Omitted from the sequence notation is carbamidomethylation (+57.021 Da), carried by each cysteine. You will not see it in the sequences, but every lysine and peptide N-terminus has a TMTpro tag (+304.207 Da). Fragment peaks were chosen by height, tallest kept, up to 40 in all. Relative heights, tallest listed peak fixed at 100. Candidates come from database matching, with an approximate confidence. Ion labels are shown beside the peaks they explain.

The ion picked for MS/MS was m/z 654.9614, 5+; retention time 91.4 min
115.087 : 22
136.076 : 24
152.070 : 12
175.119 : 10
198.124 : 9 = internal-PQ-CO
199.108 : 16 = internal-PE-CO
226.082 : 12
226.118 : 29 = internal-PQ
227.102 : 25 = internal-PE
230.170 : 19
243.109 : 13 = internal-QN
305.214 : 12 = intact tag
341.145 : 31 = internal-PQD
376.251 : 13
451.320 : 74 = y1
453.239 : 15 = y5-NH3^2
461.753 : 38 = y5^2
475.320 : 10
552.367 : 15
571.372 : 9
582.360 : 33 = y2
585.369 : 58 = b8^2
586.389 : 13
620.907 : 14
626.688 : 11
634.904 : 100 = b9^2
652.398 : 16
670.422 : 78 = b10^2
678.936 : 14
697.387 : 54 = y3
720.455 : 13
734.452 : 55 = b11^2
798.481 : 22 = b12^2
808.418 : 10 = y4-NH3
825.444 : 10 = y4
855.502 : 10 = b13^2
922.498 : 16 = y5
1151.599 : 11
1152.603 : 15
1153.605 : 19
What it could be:
- VLRPQVTAVAQQNQGEVPEPQDMK: 90%
Mods: only the fixed ones | Chemical formula: C129[13C]14H238N36[15N]4O44S | Precursor mass error: +0.6 ppm | Bonds covered: 11 of 23 | Protein: Cytoplasmic dynein 1 heavy chain 1 (DYNC1H1, Q14204) | Protein's organism: Homo sapiens | Precursor neutral mass: 3269.771 Da

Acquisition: The sample is from Homo sapiens. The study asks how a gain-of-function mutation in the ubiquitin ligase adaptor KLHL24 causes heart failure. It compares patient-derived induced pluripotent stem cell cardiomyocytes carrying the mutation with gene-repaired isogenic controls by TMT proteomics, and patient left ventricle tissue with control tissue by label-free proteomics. The peptides result from digestion with trypsin. Instrument: Orbitrap Exploris 480; fragmentation: HCD.